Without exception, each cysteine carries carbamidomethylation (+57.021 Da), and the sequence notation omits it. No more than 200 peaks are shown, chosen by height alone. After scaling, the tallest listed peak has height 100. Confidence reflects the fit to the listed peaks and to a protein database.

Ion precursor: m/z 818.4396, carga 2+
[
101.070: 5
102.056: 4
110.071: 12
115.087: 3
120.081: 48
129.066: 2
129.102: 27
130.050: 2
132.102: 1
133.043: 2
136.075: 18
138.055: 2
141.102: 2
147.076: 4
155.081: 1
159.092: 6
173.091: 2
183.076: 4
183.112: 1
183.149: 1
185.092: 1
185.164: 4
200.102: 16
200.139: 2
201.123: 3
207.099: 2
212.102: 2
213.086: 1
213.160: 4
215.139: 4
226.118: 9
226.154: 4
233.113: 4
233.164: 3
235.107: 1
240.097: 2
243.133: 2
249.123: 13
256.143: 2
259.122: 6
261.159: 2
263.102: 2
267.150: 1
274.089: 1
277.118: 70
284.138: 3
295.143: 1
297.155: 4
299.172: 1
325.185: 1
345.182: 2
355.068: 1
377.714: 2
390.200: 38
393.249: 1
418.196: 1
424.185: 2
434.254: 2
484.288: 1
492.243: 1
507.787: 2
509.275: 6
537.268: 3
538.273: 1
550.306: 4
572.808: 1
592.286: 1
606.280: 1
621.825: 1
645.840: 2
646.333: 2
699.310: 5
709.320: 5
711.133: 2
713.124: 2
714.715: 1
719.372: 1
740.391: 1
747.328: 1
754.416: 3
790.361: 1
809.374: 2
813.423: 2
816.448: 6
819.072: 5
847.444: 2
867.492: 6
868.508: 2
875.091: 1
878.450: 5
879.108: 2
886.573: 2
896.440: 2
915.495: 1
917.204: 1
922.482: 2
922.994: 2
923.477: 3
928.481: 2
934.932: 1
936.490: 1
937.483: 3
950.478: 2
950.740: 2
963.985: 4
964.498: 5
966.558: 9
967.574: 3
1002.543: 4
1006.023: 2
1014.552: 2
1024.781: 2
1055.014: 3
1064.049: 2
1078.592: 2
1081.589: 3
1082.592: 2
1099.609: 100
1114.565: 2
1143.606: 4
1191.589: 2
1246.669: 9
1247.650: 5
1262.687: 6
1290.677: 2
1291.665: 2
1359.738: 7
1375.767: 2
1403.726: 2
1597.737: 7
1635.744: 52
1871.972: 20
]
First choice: FELFPSVSRNLLVD
Conf.: near certain, 99%
Alternative assignments: none in contention
Chemical formula: C76H118N18O22
Calculated monoisotopic mass: 1634.8668 Da
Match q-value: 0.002
Neutral mass: 1634.865 Da
Marked peaks: 233.113 (y2); 816.448 (y7); 1002.543 (y9); 1099.609 (y10); 550.306 (y10²⁺); 1246.669 (y11); 1359.738 (y12); 277.118 (b2); 390.200 (b3); 537.268 (b4); 1290.677 (b11); 645.840 (b11²⁺); 1081.589 (y10-H2O); 249.123 (a2); 509.275 (a4); 1262.687 (a11); 185.092 (internal PS); 185.164 (internal LV-CO); 213.160 (internal LV); 215.139 (internal EL-CO); 233.164 (internal LF-CO); 243.133 (internal EL); 261.159 (internal LF); 102.056 (E immonium); 120.081 (F immonium); 538.273 (b4 M+1); 1082.592 (y10-H2O M+1)

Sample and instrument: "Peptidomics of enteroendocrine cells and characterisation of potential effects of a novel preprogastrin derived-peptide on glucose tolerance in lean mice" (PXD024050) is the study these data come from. The sample was obtained from Mus musculus. Data were acquired on peptides that had not been treated with a protease. Analysis was carried out on Q Exactive.